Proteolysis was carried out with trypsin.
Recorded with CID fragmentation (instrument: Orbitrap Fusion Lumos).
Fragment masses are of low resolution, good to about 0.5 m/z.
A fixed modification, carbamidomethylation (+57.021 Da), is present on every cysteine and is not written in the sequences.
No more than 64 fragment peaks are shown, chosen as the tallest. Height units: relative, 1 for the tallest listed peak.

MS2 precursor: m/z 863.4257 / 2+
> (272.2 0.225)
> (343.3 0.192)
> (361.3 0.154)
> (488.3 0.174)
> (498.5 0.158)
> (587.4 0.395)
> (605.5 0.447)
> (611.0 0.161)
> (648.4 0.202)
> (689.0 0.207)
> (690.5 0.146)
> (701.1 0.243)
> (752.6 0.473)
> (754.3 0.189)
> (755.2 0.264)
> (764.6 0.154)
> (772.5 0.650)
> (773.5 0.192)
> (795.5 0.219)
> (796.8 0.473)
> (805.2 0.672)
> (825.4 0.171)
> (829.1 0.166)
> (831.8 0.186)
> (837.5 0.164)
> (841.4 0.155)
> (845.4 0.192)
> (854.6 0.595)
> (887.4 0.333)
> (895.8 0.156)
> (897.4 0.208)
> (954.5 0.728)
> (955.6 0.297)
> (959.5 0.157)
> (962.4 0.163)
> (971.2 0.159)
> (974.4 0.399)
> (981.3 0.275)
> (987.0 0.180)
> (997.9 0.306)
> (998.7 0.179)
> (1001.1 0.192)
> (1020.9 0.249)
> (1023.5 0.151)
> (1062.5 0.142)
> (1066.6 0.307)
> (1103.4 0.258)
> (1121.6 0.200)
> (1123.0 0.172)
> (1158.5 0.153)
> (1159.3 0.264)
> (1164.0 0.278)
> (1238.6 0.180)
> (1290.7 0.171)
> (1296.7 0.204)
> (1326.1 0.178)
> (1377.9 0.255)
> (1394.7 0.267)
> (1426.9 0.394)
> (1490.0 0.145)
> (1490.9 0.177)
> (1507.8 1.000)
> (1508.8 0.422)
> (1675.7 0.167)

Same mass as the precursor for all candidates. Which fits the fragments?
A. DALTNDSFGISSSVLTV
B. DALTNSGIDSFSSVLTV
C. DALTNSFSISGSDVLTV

The answer is B.

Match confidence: 90%
Marked peaks:
1507.8 b15
954.5 y9
772.5 b8
854.6 parent-H2O++
752.6 y7
605.5 y6
1508.8 b15 isotope
974.4 b10
587.4 y6-H2O
1426.9 y14
887.4 b9
955.6 y9 isotope
1394.7 b14
272.2 a3
1121.6 b11
773.5 b8 isotope
1490.9 b15-NH3
498.5 b5-NH3